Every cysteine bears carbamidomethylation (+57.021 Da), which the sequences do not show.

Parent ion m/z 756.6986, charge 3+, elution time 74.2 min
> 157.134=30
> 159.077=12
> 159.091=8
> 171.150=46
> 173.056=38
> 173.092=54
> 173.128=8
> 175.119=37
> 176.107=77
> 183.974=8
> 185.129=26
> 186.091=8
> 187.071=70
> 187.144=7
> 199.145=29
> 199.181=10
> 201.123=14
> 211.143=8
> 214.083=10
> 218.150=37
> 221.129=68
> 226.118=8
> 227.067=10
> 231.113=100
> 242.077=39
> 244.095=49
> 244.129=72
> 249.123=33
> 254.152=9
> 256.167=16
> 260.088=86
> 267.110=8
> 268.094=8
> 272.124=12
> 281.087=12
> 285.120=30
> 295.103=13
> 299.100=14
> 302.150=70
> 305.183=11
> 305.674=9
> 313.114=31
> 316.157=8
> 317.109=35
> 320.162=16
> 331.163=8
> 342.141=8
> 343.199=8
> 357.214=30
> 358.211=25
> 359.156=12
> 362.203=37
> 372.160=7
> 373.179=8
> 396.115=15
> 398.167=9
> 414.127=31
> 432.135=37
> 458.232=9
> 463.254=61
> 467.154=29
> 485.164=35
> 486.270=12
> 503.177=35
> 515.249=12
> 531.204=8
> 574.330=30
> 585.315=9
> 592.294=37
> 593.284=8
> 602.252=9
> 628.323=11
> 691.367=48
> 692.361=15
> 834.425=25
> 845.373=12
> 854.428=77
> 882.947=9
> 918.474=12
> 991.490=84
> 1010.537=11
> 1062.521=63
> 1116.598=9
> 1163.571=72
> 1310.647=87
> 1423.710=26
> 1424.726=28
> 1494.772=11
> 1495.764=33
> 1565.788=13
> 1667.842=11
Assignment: AN[Deamidated]GSGDVTAALFTAHYVETGSAK
Conf.: highly likely
Modifications: deamidation on N2 | Precursor error: +1.5 ppm | Bonds covered: 18 of 22 | Precursor neutral mass: 2267.074 Da | Order taken from the database: A1-N2, S4-D6, A22-K23
Peak annotations:
  159.08 a(2)
  173.09 y(4)-NH3(2+)
  187.07 b(2)
  201.12 y(2)-NH3
  218.15 y(2)
  226.12 internal TAA-H2O
  227.07 b(3)-NH3
  242.08 internal N[Deamidated]GS-H2O
  244.10 b(3)
  244.13 internal TAA
  256.17 internal AAL
  260.09 internal N[Deamidated]GS
  272.12 internal GDV
  302.15 internal FTA-H2O
  305.18 y(3)
  313.11 b(4)-H2O
  317.11 internal N[Deamidated]GSG
  320.16 internal FTA
  343.20 internal VTAA
  357.21 internal TAAL
  359.16 internal SGDV
  362.20 y(4)
  463.25 y(5)
  485.16 b(6)-H2O
  503.18 b(6)
  592.29 y(6)
  602.25 b(7)
  691.37 y(7)
  845.37 b(10)
  854.43 y(8)
  991.49 y(9)
  1062.52 y(10)
  1163.57 y(11)
  1310.65 y(12)
  1423.71 y(13)
  1424.73 y(13) M+1
  1494.77 y(14)
  1565.79 y(15)

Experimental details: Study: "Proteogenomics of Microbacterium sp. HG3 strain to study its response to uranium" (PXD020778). The sample comes from Microbacterium sp. The sample: strain: HG3. Proteolysis was carried out with trypsin. MS instrument: Q Exactive HF.